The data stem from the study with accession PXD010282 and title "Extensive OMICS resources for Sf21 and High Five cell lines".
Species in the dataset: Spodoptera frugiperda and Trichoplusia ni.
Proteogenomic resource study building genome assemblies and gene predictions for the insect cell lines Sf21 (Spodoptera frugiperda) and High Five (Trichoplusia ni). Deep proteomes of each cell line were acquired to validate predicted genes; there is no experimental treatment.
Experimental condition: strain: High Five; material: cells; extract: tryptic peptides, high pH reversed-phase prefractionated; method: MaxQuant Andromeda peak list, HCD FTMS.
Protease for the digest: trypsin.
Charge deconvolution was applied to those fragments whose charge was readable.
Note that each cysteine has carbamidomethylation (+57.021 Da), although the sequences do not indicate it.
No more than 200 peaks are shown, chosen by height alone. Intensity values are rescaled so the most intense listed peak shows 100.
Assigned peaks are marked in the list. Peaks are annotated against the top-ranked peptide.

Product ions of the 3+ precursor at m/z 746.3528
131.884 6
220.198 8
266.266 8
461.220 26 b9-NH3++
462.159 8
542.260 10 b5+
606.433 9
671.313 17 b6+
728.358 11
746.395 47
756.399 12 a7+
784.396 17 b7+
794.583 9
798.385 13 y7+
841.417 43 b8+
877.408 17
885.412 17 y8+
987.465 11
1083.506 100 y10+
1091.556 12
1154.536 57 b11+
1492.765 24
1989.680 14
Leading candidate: RDGVNELGPTDPTSNTSSAYR
Match confidence: 90%
Calculated mass: 2236.0356 Da | Cleavages seen: 7 of 20 | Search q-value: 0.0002 | Protein match: Protein Red (LOC113494333, A0A7E5VJI1) | Protein positions: 98-118 | Taxon: Trichoplusia ni | Measured neutral mass: 2236.037 Da | Stretches of unproven order: R1-N5, P9-D11, P12-T13, N15-R21